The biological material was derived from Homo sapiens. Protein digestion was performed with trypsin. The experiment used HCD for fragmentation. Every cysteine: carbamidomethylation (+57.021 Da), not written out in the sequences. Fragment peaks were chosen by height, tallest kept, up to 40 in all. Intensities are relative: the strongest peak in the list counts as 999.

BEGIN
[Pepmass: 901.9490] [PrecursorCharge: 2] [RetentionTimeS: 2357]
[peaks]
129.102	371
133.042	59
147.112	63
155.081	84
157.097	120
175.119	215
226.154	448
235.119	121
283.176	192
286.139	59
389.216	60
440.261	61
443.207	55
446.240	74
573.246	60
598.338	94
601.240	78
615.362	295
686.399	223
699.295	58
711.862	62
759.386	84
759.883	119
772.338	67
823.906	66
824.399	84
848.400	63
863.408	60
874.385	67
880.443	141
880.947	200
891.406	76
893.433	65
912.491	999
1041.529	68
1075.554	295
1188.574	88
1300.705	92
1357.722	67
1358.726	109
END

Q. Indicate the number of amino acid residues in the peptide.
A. 15 amino acid residues.

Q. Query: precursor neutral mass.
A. Taking the proton mass 1.00728 off the m/z and then multiplying by 2 gives 1801.883 Da.

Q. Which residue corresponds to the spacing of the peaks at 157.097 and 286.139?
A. Gap: 129.042 | Match: glutamate (E) | Residue mass: 129.043

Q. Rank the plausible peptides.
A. {"(+43.01)-IECGPKYPEAPPFVR": 0.99}

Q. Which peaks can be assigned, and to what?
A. 129.102 a1; 133.042 imm(C(cam)); 155.081 internal GP; 157.097 b1; 175.119 y1; 226.154 internal PK; 283.176 internal GPK; 286.139 b2; 389.216 internal PKY; 443.207 internal CGPK; 446.240 internal GPKY; 598.338 y5-NH3; 615.362 y5; 686.399 y6; 759.386 y13++; 759.883 y13++ isotope; 823.906 y14++; 863.408 a7; 874.385 b7-NH3; 891.406 b7; 893.433 prec-NH3++; 912.491 y8; 1075.554 y9; 1300.705 y11; 1357.722 y12; 1358.726 y12 isotope

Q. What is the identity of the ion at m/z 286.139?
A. It is b2 at m/z 286.139: the first 2 residues (IE), charge 1+.

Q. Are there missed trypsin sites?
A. The missed-cleavage count is 1, with no cut after K6.

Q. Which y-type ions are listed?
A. y1, y5, y6, y8, y9, y11, y12, y13 and y14.

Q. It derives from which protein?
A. Ubiquitin-conjugating enzyme E2 variant 1 (UBE2V1, Q13404), residues 69 to 83.